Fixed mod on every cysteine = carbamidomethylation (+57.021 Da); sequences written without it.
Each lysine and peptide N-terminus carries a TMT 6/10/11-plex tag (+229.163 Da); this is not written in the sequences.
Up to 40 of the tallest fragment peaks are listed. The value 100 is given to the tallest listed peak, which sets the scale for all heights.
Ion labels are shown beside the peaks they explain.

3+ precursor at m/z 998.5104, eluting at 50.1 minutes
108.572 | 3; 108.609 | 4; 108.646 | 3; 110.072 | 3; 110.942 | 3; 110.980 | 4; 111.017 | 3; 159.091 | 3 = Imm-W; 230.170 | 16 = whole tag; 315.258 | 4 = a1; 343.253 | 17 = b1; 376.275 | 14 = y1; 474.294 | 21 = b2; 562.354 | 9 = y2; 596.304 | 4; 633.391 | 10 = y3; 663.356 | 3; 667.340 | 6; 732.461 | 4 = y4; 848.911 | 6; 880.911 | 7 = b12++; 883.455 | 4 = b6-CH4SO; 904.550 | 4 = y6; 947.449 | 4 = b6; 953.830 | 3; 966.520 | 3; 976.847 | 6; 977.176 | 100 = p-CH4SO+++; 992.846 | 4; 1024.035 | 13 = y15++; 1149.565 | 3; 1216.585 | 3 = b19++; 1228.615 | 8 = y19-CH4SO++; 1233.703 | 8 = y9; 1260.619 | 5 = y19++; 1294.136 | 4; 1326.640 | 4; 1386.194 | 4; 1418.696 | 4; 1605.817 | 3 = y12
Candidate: LMPNM[+15.9949]DVWRPCDTVETAVAWK
Confidence: 99%
Molecular formula: C127[13C]8H211N31[15N]2O37S3 | Theoretical neutral mass: 2992.5015 Da | Error: +2.6 ppm | Explained intensity: 77% | Bonds covered: 10 of 20 | From protein: Transketolase (tkt, A0A6P1ZK50) | Location: 488-508 | Taxon: Oceanidesulfovibrio marinus | Stretches of unproven order: P3-D6, V7-R9, P10-D12, T13-E15, T16-A17

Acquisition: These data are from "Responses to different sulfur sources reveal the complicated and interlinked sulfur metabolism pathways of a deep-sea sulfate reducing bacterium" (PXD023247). The sample was sourced from Oceanidesulfovibrio marinus. Conditions of this sample: run type: fraction series; strain: CS1; material: cells. Proteins were digested with trypsin. The instrument in this experiment was Q Exactive Plus; ions were fragmented by HCD.